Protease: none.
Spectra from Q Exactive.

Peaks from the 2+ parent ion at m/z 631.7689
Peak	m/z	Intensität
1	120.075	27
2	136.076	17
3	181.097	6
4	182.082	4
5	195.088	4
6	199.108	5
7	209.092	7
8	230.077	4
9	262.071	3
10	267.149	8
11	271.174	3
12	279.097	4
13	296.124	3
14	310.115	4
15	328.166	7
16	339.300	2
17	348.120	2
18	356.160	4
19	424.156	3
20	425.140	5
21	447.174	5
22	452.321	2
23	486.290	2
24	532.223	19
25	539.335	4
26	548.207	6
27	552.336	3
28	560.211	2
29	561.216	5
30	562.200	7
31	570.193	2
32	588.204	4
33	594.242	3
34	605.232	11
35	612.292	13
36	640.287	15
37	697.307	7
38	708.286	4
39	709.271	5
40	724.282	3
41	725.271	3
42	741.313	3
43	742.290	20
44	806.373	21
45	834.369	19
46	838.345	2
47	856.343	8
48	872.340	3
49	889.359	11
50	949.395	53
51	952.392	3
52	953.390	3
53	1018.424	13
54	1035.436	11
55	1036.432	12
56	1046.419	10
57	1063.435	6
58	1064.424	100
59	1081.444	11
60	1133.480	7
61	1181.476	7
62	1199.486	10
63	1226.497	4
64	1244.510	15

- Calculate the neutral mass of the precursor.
  1261.523 Da, i.e. (m/z − 1.00728) × 2.

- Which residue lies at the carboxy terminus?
  Tyrosine [Y].

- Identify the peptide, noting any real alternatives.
  EPFFHGHDNY (99%)

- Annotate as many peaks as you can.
  1064.424: b9-NH3; 949.395: b8-H2O; 742.290: y6; 834.369: b7-H2O; 532.223: b9-H2O++; 136.076: immonium Y; 640.287: b5-H2O; 1018.424: y8-H2O; 1036.432: y8; 605.232: y5; 889.359: y7; 1081.444: b9; 697.307: b6-H2O; 1133.480: y9; 209.092: b2-H2O; 548.207: y4; 1063.435: b9-H2O; 447.174: int HGHD; 199.108: a2; 195.088: int HG; 182.082: y1; 279.097: y2-NH3; 588.204: y5-NH3; 230.077: int DN; 310.115: int GHD; 356.160: b3-H2O; 424.156: int GHDN; 872.340: y7-NH3; 724.282: y6-H2O; 725.271: y6-NH3; 296.124: y2

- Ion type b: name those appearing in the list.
  b9.

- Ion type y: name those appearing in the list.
  y1, y2, y4, y5, y6, y7, y8 and y9.

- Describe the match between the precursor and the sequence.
  The calculated value is m/z 631.7649, and the resulting error is +6.3 ppm.

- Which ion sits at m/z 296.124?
  Assignment for m/z 296.124: y2, i.e. the last 2 residues (NY), charge 1+.